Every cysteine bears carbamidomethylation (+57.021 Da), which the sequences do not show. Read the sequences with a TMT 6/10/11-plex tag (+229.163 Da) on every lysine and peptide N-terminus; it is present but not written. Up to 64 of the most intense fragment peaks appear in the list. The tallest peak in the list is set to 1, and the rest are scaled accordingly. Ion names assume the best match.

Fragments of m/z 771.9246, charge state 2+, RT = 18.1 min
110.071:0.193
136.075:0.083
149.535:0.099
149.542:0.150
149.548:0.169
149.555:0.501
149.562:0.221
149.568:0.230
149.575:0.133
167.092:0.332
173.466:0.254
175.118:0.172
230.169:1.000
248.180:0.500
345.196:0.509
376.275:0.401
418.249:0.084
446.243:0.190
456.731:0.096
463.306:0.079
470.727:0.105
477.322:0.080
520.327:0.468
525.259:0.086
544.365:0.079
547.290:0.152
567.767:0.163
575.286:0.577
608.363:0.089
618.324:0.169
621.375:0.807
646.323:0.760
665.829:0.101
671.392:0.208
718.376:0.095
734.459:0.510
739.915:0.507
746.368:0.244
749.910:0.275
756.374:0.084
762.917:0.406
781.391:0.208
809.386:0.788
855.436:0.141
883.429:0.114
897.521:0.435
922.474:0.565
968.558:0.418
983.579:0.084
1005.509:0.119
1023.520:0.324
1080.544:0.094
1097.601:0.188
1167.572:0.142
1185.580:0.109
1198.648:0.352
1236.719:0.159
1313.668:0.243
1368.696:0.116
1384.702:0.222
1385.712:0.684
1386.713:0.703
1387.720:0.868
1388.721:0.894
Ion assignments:
ion	m/z
imm(Y)	136.075
cleaved tag	230.169
b1	345.196
y1	376.275
a2	418.249
b2	446.243
y2	463.306
y3	520.327
a3	547.290
b3	575.286
a4	618.324
y4	621.375
b4	646.323
y5	734.459
precursor-H2O^2+	762.917
a5	781.391
b5	809.386
y6	897.521
b6	922.474
y7	968.558
b7-H2O	1005.509
b7	1023.520
b8	1080.544
y8	1097.601
b9	1167.572
y9	1198.648
Proposed peptide: DTEAYLTGSK
Probability: 99%
Also possible: none
Modifications: only the fixed ones; Formula: C62[13C]8H113N13[15N]2O23; Matched intensity: 51%; Bond coverage: 9 of 9; Taxon: Chaetomium thermophilum; Observed mass: 1541.835 Da; Residues whose order the peaks leave open: none

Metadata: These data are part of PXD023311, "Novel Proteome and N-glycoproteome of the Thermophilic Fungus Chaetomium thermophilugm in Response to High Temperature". Organism of origin: Thermochaetoides thermophila. Conditions of this sample: strain: CGMCC 3.17990; material: mycelium; medium: CCM medium; time: 3 days growth; temperature: 30, 50 and 55 °C mixed in one TMT set; fraction: 13. Enzyme used for proteolysis: trypsin. Acquisition details: instrument Q Exactive Plus, fragmentation HCD.